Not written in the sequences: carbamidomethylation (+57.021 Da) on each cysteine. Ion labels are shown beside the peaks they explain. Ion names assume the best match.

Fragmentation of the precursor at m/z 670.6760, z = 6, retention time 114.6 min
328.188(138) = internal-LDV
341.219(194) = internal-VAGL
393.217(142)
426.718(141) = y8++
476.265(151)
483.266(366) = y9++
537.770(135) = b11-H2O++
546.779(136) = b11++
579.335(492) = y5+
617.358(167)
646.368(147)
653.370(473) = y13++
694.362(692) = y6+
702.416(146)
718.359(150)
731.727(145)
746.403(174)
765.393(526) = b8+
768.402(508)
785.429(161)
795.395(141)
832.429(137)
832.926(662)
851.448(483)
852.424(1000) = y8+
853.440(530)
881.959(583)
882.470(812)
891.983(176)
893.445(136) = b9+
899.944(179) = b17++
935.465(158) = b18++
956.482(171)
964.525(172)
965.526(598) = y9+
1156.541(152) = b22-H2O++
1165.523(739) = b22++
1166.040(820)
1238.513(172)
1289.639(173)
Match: GGTDLHALQQALDVEHLADDDDIATVAGLVISAN[Deamidated]GHIPR - fairly confident
Chemical formula: C172H276N50O61
Intensity explained: 47%
Source protein: UPF0053 inner membrane protein YoaE (yoaE, P0AEC2)
Protein positions: 442-480
Species: Escherichia coli

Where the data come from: The sample analysed here came from Escherichia coli. Benchmark for protein-based stable isotope probing (Protein-SIP) algorithms. Escherichia coli was grown to near-complete labeling on M9 glucose in which 1% or 10% of the glucose was single-carbon (13C2) or fully labeled (13C1-6) 13C glucose, in triplicate cultures. Labeled cells were then mixed with unlabeled cells at fixed ratios (50% to 99% unlabeled) to test quantification of partial labeling. Sample details: strain: K-12; material: cell pellet; medium: M9 minimal medium with glucose. The digestion used trypsin. The spectra come from Q Exactive Plus, and fragmentation was by HCD.